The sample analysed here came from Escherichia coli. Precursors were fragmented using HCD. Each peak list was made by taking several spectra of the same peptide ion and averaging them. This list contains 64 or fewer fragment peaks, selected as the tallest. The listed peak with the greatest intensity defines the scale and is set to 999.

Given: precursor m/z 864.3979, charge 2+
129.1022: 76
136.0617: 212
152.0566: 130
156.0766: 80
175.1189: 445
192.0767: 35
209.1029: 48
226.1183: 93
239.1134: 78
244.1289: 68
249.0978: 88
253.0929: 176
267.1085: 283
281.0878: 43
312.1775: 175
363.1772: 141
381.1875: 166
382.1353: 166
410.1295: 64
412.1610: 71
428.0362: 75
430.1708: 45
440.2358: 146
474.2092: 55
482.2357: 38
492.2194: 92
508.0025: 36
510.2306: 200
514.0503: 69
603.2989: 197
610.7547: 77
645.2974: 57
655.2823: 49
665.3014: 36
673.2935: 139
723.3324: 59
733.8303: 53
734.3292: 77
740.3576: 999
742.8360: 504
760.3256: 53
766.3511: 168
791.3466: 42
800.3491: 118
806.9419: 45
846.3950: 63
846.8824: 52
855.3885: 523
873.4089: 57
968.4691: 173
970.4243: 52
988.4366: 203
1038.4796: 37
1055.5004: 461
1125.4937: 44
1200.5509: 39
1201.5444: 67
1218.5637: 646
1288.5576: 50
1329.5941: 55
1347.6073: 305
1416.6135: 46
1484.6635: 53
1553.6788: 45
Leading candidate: KDHEYSLDHYQHR [99%]
Formula: C75H106N24O24; Share of listed intensity explained: 85%; Source protein: Protease 2 (ptrB, P24555); Organism: Escherichia coli; Order not fixed by the main ion series: none
Assignments: 175.1189: y1, 312.1775: y2, 440.2358: y3, 603.2989: y4, 740.3576: y5, 855.3885: y6, 968.4691: y7, 1055.5004: y8, 1218.5637: y9, 1347.6073: y10, 1484.6635: y11, 742.8360: y11 2+, 800.3491: y12 2+, 244.1289: b2, 381.1875: b3, 510.2306: b4, 673.2935: b5, 760.3256: b6, 873.4089: b7, 988.4366: b8, 1125.4937: b9, 1288.5576: b10, 1416.6135: b11, 1553.6788: b12, 723.3324: y5-NH3, 1038.4796: y8-NH3, 1200.5509: y9-H2O, 1201.5444: y9-NH3, 1329.5941: y10-H2O, 665.3014: y10-H2O 2+, 733.8303: y11-H2O 2+, 734.3292: y11-NH3 2+, 791.3466: y12-H2O 2+, 226.1183: b2-H2O, 363.1772: b3-H2O, 492.2194: b4-H2O, 655.2823: b5-H2O, 970.4243: b8-H2O, 482.2357: a4, 645.2974: a5, 239.1134: int. HE-CO, 249.0978: int. HE-H2O, 253.0929: int. DH, 267.1085: int. HE, 382.1353: int. DHE, 412.1610: int. HEY-H2O, 430.1708: int. HEY